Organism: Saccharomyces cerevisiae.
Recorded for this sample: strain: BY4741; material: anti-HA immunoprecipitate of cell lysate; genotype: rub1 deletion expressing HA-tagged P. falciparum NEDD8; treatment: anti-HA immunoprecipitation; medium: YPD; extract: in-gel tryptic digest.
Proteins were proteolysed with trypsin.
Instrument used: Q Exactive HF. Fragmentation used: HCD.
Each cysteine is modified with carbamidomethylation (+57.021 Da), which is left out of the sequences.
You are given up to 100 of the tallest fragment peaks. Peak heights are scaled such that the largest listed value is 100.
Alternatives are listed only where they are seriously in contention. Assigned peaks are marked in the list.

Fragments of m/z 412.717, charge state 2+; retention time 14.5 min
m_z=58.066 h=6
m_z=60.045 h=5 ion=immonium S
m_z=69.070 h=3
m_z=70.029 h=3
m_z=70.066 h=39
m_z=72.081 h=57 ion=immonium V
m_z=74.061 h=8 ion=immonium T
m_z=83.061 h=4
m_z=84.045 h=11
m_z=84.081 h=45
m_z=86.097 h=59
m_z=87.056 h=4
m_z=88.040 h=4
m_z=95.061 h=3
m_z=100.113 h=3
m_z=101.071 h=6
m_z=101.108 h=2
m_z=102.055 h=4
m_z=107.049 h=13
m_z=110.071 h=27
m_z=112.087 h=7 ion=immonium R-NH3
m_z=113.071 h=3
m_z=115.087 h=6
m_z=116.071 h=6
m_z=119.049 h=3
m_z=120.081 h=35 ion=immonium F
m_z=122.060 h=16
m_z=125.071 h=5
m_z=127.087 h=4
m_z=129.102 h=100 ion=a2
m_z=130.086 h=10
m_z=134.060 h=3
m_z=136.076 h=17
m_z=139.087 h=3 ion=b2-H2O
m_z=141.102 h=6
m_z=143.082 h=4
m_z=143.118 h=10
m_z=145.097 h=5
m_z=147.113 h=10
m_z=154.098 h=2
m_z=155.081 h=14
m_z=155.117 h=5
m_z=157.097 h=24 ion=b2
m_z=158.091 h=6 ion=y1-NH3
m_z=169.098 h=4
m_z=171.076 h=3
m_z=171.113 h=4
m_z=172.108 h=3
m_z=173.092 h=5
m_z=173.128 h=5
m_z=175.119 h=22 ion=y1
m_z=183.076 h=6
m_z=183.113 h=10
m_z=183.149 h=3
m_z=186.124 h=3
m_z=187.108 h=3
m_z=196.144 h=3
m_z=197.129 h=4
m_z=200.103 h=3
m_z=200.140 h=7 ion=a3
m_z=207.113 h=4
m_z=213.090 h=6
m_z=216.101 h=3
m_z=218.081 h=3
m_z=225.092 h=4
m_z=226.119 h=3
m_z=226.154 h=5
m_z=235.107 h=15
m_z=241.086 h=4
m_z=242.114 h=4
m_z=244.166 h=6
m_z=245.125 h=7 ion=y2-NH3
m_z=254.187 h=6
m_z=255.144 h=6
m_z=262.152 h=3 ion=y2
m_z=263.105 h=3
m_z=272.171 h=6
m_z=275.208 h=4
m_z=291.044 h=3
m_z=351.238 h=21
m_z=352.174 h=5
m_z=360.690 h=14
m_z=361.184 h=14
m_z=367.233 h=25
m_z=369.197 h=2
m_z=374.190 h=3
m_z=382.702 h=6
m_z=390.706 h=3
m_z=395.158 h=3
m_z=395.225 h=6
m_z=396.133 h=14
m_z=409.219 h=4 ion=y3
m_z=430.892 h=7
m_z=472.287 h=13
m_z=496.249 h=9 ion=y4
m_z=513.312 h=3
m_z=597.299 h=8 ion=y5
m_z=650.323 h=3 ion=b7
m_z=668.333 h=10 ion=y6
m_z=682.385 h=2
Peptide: GVATSFSR, favoured, 80%